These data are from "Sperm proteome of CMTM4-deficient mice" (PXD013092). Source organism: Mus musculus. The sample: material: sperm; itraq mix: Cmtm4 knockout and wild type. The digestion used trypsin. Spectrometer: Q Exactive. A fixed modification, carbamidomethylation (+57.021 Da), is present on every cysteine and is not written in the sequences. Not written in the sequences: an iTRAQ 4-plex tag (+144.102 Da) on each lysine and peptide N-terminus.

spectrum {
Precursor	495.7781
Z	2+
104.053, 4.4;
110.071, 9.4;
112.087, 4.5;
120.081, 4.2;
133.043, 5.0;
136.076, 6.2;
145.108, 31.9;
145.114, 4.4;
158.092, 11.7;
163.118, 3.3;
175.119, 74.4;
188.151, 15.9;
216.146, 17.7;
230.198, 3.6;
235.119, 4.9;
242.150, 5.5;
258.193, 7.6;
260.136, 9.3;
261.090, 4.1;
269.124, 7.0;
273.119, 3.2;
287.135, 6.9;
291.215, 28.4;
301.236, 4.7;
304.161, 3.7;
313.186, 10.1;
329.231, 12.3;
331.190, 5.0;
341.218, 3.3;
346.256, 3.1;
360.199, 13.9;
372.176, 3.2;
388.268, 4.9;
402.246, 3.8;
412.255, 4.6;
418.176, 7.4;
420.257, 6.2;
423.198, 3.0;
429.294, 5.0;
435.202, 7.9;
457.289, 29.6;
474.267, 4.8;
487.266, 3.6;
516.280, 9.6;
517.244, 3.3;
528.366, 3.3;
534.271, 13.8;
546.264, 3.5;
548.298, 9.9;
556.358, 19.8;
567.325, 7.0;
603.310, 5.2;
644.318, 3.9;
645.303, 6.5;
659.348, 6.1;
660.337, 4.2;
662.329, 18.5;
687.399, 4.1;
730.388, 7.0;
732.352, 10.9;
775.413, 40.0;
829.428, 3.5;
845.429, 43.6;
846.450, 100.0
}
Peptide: ALQVMER
Probability correct: 99%
Modified residues: only the fixed ones
Calculated monoisotopic mass: 989.5450 Da
Precursor error: -3.4 ppm
Cleavages seen: 6 of 6
Protein: Small ribosomal subunit protein mS27 (Mrps27, Q8BK72)
Assigned peaks: 104.053: immonium M, 112.087: immonium R-17, 145.108: whole tag, 158.092: y1-17, 175.119: y1, 188.151: a1, 216.146: b1, 242.150: int. LQ, 261.090: int. ME, 287.135: y2-17, 301.236: a2, 304.161: y2, 329.231: b2, 341.218: int. LQV, 418.176: y3-17, 429.294: a3, 435.202: y3, 457.289: b3, 487.266: precursor-17^2+, 517.244: y4-17, 528.366: a4, 534.271: y4, 556.358: b4, 644.318: y5-18, 645.303: y5-17, 662.329: y5, 687.399: b5, 775.413: y6